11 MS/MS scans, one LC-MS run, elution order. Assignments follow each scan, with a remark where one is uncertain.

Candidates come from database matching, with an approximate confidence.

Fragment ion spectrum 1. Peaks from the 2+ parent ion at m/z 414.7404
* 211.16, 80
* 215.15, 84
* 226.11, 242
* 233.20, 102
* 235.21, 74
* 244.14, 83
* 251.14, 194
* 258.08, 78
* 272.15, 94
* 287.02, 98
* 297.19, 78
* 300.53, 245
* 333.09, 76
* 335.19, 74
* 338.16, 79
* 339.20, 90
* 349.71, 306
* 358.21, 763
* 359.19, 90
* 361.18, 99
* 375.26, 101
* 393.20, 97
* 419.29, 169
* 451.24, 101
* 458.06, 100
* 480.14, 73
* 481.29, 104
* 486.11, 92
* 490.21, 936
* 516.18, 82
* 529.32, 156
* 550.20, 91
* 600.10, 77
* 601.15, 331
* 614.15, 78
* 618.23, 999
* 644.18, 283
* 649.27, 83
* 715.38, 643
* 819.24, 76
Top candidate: LPQAFRP (near certain)
Assigned peaks:
* 211.16 = b2
* 272.15 = y2
* 339.20 = b3
* 358.21 = y6^2+
* 393.20 = b4-NH3
* 419.29 = y3
* 490.21 = y4
* 529.32 = a5
* 618.23 = y5
* 715.38 = y6

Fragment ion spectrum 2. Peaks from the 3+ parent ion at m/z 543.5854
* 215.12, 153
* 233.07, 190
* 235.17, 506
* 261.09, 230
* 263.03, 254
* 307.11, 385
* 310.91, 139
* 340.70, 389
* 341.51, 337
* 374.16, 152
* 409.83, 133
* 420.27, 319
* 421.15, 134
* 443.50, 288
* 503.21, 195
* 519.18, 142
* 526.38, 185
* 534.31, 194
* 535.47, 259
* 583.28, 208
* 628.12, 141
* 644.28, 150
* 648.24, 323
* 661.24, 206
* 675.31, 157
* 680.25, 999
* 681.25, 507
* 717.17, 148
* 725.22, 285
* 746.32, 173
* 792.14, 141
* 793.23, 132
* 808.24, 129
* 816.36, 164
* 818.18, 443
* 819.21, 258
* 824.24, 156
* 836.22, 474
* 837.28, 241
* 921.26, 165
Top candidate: SRDC(+57.02)ESTLPYIC(+57.02)K (near certain)
Assigned peaks:
* 307.11 = y2
* 340.70 = y5^2+
* 409.83 = b7-H2O^2+
* 420.27 = y3
* 519.18 = b4
* 583.28 = y4
* 648.24 = b5
* 680.25 = y5
* 681.25 = y5 iso1
* 836.22 = b7
* 837.28 = b7 iso1

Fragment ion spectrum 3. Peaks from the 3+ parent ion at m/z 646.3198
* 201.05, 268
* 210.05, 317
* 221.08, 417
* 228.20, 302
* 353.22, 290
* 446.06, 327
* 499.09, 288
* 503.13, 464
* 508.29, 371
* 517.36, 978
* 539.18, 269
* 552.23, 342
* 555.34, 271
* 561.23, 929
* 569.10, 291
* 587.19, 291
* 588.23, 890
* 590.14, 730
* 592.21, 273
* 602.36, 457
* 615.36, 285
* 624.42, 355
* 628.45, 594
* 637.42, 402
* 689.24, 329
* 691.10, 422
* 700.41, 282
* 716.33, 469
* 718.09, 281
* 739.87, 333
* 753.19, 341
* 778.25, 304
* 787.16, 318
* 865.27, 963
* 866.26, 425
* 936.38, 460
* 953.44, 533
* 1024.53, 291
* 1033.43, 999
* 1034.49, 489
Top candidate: TSSESIISVPASSTSGSPSR (very likely)
Assigned peaks:
* 446.06 = y4
* 503.13 = y5
* 517.36 = y11^2+
* 587.19 = b6-H2O
* 590.14 = y6
* 691.10 = y7
* 700.41 = b7-H2O
* 718.09 = b7 or b15^2+
* 778.25 = y8
* 865.27 = y9
* 866.26 = y9 iso1
* 936.38 = y10
* 1033.43 = y11
* 1034.49 = y11 iso1

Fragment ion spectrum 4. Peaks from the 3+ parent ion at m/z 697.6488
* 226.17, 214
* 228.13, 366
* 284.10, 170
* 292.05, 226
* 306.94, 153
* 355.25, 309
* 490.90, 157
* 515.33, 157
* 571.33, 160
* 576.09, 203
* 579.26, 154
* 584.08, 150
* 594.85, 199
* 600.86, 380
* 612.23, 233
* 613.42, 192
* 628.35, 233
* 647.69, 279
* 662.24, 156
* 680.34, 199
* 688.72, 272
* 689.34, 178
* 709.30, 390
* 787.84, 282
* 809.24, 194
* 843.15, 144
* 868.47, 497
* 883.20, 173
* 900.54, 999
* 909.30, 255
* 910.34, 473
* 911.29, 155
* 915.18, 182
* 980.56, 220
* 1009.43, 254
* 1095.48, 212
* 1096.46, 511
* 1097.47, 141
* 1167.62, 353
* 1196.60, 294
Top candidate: EAFEEMEGTSPSSPPPSGVR (very likely)
Assigned peaks:
* 306.94 = y6^2+
* 355.25 = y7^2+
* 490.90 = y10^2+
* 515.33 = y5
* 612.23 = y6
* 709.30 = y7
* 883.20 = y9
* 900.54 = b18-H2O^2+
* 909.30 = b18^2+
* 980.56 = y10

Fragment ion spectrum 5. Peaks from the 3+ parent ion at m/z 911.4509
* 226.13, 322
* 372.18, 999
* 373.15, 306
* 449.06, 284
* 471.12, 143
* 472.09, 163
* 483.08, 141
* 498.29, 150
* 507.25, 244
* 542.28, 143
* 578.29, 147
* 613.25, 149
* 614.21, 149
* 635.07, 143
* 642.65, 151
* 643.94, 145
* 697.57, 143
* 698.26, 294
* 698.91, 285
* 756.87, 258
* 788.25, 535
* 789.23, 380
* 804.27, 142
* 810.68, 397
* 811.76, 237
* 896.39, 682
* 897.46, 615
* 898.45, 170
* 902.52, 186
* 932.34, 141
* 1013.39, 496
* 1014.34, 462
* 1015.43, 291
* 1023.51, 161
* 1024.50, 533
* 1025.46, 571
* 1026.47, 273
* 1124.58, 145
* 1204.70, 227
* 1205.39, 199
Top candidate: APRGDVTAEEAAGASPAKANGQENGHVK (very likely)
Assigned peaks:
* 578.29 = b6-H2O
* 697.57 = b7
* 1025.46 = b22^2+
* 1204.70 = y25^2+

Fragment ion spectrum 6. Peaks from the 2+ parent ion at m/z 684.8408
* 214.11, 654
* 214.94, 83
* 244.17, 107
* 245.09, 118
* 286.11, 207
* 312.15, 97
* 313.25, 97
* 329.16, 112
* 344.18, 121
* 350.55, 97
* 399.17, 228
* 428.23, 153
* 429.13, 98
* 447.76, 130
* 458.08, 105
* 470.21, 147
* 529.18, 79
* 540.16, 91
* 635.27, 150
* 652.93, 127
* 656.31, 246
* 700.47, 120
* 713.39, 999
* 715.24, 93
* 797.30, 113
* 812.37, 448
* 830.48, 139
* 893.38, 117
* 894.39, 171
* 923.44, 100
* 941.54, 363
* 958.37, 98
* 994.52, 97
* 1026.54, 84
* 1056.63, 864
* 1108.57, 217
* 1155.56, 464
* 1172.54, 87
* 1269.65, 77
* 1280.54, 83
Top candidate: unassigned

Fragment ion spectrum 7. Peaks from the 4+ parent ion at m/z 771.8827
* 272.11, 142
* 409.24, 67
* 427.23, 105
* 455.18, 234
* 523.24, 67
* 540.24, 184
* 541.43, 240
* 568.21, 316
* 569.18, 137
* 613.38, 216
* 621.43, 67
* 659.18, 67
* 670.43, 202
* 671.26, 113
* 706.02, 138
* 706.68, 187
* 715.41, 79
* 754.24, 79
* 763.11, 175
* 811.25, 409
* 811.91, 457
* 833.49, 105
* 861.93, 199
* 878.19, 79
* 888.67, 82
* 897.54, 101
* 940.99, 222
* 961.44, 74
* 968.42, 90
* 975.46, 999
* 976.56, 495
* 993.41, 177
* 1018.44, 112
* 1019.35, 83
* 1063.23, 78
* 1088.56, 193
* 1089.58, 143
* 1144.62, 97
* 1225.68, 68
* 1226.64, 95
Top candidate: unknown

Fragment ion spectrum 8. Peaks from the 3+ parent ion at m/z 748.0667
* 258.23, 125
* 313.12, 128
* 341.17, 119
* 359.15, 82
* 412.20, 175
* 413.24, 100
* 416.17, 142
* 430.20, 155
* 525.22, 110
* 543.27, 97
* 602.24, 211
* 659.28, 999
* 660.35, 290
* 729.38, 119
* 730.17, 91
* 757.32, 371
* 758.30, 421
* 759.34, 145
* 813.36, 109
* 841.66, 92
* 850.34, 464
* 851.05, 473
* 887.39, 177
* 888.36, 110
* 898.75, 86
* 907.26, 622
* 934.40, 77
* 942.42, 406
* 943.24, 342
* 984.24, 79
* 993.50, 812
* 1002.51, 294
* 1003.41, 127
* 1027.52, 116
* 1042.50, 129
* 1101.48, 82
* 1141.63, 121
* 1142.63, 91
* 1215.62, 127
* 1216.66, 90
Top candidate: SVVGSGSWQRVNAQTAVRSPR (toss-up)
Assigned peaks:
* 258.23 = a3 or y4^2+
* 341.17 = y3-H2O
* 359.15 = y3
* 412.20 = b5-H2O
* 430.20 = b5
* 907.26 = y16^2+
* 934.40 = b18-NH3^2+
* 942.42 = b18^2+

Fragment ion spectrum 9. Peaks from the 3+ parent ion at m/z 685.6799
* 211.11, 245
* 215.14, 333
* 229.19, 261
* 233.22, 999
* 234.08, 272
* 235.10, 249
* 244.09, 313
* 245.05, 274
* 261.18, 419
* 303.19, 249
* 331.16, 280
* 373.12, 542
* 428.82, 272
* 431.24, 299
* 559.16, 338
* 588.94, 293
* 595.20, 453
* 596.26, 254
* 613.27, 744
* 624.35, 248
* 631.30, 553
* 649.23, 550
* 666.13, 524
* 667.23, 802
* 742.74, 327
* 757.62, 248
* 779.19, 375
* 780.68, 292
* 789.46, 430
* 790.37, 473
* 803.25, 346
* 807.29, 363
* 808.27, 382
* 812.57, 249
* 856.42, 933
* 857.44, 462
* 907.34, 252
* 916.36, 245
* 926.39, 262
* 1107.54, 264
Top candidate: none found

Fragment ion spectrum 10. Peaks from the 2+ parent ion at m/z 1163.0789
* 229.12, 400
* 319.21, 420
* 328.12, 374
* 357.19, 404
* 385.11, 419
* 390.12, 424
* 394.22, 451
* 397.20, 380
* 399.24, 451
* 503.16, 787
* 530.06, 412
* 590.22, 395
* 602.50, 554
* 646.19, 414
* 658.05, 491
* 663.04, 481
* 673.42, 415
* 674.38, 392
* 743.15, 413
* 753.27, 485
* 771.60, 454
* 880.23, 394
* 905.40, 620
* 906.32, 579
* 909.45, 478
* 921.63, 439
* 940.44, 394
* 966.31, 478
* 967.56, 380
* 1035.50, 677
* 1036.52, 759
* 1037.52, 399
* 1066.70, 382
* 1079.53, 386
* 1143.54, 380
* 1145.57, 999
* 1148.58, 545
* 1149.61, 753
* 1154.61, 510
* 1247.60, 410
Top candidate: ETTDTDTADQVIASFKVLAGDK (very likely)
Assigned peaks:
* 319.21 = y3
* 390.12 = y4
* 503.16 = y5
* 530.06 = b5-H2O
* 602.50 = y6
* 663.04 = b6
* 1035.50 = y10
* 1148.58 = y11
* 1247.60 = y12

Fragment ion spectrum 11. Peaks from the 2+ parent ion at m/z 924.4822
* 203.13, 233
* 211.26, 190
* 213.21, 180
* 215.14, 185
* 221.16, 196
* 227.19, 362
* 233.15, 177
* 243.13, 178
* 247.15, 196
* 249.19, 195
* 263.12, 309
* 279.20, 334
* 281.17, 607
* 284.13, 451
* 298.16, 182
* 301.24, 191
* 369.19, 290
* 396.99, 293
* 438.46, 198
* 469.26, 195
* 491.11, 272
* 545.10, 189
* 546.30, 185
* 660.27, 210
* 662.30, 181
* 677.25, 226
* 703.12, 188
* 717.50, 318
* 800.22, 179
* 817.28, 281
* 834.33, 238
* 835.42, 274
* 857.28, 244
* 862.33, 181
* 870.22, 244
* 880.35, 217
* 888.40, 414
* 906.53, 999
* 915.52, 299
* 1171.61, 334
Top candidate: ILQNPISSGFNPEGIYV (very likely)
Assigned peaks:
* 227.19 = b2
* 263.12 = y2-H2O
* 281.17 = y2
* 469.26 = b4
* 662.30 = b6-NH3
* 677.25 = y6
* 835.42 = b8-H2O
* 915.52 = precursor-H2O^2+
* 1171.61 = b11

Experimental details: Origin (species): Homo sapiens. Protease used: trypsin. Acquired on Orbitrap Fusion Lumos. Fragment tolerance: 0.5 m/z.